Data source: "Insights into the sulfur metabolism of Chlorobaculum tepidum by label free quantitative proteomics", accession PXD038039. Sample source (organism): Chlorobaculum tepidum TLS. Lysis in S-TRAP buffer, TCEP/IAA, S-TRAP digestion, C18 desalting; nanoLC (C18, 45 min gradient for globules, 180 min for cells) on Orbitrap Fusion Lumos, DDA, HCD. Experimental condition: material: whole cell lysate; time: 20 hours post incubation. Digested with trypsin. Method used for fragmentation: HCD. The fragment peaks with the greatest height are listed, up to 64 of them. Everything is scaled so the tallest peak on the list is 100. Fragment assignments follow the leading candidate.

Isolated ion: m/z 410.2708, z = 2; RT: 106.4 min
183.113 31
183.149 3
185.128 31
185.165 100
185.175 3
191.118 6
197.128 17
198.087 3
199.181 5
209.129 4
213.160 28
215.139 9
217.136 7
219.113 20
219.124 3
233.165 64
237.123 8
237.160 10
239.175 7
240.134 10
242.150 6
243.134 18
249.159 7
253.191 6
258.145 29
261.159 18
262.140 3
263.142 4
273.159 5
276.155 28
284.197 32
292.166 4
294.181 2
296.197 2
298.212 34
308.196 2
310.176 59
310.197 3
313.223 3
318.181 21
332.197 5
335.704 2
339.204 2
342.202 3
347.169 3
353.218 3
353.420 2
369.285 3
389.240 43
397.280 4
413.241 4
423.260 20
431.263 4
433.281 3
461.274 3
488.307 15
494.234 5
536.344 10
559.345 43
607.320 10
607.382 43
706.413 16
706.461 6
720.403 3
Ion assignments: a2 185.165, b2 213.160, b3 284.197, y2-H2O 292.166, internal-ALL 298.212, y2 310.176, a4 369.285, b4 397.280, y3 423.260, internal-ALLY 461.274, y4 536.344, y5 607.382
Candidates, best first: {"LVALLYK": "99%"}
Theoretical neutral mass: 818.5266 Da; Error: +0.6 ppm; Backbone bonds with an ion: 4 of 6; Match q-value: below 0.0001; Protein: FusA/NodT family protein (CT0376, Q8KFF1); Residues: 178-184; Species: Chlorobaculum tepidum; Observed mass: 818.527 Da; Stretches of unproven order: L1-V2, Y6-K7
Probably co-isolated: LFAVLEK, charge 2, m/z 410.25; its peaks: b2 261.159, y2 276.155, b3 332.197, y3 389.240, b4 431.263, y4 488.307, y5 559.345, y6 706.413